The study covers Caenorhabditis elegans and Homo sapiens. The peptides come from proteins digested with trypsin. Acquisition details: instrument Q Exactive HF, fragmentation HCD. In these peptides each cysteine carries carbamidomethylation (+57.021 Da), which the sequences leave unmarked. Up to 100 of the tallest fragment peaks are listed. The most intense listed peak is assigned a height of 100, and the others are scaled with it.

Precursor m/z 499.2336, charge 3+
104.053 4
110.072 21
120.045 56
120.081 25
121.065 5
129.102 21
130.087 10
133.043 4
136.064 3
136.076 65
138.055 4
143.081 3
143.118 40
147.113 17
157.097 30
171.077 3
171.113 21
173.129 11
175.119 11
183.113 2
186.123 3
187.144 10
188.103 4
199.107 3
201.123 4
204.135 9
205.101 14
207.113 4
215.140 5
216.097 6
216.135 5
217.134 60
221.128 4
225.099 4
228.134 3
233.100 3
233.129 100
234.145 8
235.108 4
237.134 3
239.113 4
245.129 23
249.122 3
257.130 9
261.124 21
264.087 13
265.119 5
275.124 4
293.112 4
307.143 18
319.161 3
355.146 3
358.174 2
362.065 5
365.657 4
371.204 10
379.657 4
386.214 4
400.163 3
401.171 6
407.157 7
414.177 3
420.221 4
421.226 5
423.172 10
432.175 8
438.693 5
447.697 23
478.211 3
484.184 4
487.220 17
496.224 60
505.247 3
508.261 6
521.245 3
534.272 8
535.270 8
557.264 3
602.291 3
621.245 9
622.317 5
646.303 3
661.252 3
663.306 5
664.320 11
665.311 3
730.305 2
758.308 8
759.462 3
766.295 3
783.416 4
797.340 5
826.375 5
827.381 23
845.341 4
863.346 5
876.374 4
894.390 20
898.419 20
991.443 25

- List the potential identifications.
  PYPFPPCEHHSK
Certainty: 0.99

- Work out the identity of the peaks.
  a2 = 233.13; imm(Y) = 136.08; y8 2+ = 496.22; internal PF-CO = 217.13; y8 = 991.44; imm(F) = 120.08; y7 2+ = 447.70; internal PF = 245.13; y1-H2O = 129.10; b2 = 261.12; imm(H) = 110.07; y7 = 894.39; y8-H2O 2+ = 487.22; y1 = 147.11; y1-NH3 = 130.09; y3 = 371.20; internal PPCEH = 621.25; internal PPCEHH = 758.31; y2 = 234.15; y4 = 508.26; y7-H2O 2+ = 438.69; y6 = 797.34; y2-H2O = 216.14; imm(C(cam)) = 133.04; internal PPCE = 484.18; internal HH = 275.12; y7-H2O = 876.37; internal HS = 225.10; internal PCEHH = 661.25; b4 = 505.25; y5 2+ = 319.16; internal PPC = 355.15; b5 = 602.29; b3 = 358.17

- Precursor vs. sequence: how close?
  +5.0 ppm, based on a calculated m/z of 499.2311.

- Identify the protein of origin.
  Cathepsin B-like cysteine proteinase 6 (cpr-6, P43510, Caenorhabditis elegans), residues 205 to 216.